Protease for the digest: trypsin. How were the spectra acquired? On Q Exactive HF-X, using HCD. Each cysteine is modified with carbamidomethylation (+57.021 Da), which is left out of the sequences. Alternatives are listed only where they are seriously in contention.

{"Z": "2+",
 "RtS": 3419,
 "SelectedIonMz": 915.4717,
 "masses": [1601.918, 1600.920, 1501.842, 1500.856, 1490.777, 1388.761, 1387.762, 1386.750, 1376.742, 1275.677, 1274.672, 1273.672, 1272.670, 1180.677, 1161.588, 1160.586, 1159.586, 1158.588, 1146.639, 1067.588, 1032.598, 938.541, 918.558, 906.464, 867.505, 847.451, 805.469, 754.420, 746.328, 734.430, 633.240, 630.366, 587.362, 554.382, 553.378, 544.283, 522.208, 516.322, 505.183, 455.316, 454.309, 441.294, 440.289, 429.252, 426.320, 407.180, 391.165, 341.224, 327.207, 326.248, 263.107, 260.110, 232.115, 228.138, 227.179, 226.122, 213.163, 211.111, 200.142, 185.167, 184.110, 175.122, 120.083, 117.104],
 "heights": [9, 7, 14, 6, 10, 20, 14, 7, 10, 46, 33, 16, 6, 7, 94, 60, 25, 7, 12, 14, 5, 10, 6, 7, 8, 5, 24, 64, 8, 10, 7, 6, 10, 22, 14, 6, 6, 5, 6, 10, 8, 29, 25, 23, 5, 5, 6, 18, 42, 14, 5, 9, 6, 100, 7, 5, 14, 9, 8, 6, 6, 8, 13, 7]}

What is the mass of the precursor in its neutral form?
With 1.00728 as the proton mass, (m/z − 1.00728) × 2 = 1828.929 Da.

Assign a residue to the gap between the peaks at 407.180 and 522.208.
A difference of 115.028 is observed; it matches aspartate (D), residue mass 115.027.

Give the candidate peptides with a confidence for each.
QMFDQLEAIPLDGPAGK
Certainty: very high, 99%

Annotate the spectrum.
120.083: immonium F
232.115: a2
260.110: b2
407.180: b3
429.252: y5
505.183: b4-17
522.208: b4
544.283: y6
633.240: b5-17
746.328: b6-17
754.420: y8
867.505: y9
906.464: precursor-18^2
938.541: y10
1067.588: y11
1180.677: y12

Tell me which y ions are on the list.
y5, y6, y8, y9, y10, y11 and y12.

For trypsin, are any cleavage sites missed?
Count: 0.

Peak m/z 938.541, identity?
The ion at m/z 938.541 is y10, corresponding to the last 10 residues (AIPLDGPAGK), charge 1+.